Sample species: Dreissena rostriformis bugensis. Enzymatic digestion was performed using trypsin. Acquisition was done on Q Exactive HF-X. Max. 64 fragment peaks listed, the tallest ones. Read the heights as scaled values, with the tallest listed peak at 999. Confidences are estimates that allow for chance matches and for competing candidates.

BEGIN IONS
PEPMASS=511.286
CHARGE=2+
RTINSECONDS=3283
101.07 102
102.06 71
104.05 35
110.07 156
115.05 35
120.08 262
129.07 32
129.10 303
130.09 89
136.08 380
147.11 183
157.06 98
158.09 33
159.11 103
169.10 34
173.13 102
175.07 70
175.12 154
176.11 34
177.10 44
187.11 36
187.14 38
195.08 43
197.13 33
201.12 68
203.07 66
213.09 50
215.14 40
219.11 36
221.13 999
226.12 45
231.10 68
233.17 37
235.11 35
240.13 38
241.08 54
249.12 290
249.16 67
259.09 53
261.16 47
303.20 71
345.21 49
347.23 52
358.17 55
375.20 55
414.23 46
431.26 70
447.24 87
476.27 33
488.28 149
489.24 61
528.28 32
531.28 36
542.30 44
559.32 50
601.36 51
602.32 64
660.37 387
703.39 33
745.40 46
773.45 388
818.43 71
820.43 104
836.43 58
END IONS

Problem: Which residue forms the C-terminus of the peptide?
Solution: Lysine, i.e. K.

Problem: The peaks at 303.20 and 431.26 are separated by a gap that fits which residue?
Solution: The gap is 128.06, which matches glutamine (Q), residue mass 128.06.

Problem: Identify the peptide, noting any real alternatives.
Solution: TFITQQGVK
How sure: 99%

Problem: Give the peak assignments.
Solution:
a2+: 221.13
y7+: 773.45
y6+: 660.37
y1-H2O+: 129.10
b2+: 249.12
F immonium: 120.08
y1+: 147.11
Q immonium: 101.07
y1-NH3+: 130.09
y3+: 303.20
y4+: 431.26
int TQQ: 358.17
y5+: 559.32
y4-NH3+: 414.23
y5-NH3+: 542.30
int IT: 215.14
int IT-CO: 187.14
int IT-H2O: 197.13

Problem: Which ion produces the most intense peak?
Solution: Ion: a2+. m/z: 221.13. Corresponds to the first 2 residues (TF), charge 1+, minus CO.

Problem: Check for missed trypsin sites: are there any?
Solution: Missed sites: 0.

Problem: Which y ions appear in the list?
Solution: y1, y3, y4, y5, y6 and y7.

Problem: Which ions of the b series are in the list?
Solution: b2.